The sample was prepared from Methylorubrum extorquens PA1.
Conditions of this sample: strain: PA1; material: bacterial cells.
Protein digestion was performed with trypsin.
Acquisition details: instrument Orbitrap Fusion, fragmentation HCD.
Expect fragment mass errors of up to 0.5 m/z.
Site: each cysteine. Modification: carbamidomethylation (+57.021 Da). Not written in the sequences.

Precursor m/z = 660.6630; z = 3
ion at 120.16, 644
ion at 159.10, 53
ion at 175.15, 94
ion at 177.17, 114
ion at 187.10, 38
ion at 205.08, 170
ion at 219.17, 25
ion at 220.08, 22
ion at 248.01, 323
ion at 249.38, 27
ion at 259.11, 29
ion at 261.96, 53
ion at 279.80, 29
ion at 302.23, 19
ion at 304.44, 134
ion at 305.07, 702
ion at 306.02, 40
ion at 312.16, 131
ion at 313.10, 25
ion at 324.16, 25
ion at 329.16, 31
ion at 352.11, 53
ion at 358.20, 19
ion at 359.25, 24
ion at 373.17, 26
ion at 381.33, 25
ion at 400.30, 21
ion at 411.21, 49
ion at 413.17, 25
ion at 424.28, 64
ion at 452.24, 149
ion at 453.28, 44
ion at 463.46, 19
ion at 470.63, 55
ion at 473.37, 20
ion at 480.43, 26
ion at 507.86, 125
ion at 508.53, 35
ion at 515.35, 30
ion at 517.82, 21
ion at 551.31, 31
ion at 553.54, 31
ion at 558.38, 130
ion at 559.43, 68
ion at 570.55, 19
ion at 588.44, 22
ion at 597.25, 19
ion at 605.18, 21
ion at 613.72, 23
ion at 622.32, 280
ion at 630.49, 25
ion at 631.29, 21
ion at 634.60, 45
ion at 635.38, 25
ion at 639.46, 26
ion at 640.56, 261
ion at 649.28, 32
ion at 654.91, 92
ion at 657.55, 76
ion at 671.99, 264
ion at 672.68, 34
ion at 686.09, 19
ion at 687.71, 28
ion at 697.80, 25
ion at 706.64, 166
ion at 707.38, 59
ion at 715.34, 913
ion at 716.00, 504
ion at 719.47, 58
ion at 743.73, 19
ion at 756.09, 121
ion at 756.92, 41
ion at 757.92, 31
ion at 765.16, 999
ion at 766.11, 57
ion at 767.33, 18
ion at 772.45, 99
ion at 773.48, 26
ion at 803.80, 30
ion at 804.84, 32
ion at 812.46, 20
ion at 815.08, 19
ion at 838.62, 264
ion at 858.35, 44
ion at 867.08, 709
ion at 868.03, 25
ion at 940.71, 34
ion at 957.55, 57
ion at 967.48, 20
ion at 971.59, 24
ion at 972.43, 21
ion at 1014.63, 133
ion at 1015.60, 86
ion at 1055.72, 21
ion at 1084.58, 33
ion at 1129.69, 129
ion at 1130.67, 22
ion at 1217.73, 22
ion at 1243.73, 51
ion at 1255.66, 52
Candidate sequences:
  [Carbamyl]-GFGFVSVNDGGKDVFVHR, 85%
Modifications: carbamylation on the N-terminus; Theoretical neutral mass: 1978.9650 Da; Share of listed intensity explained: 69%; Cleavages seen: 15 of 17; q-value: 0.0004; Measured neutral mass: 1978.967 Da
Labelled peaks:
175.15	y1
312.16	y2
411.21	y3
558.38	y4
657.55	y5
772.45	y6
957.55	y8
1014.63	y9
507.86	y9^2
1129.69	y10
1243.73	y11
622.32	y11^2
671.99	y12^2
715.34	y13^2
765.16	y14^2
838.62	y15^2
867.08	y16^2
248.01	b2
305.07	b3
452.24	b4
551.31	b5
639.46	y5-H2O
706.64	y13-H2O^2
756.09	y14-H2O^2
719.47	b7-H2O
654.91	parent-H2O^3
120.16	immonium F
453.28	b4 M+1
773.48	y6 M+1
1015.60	y9 M+1
1130.67	y10 M+1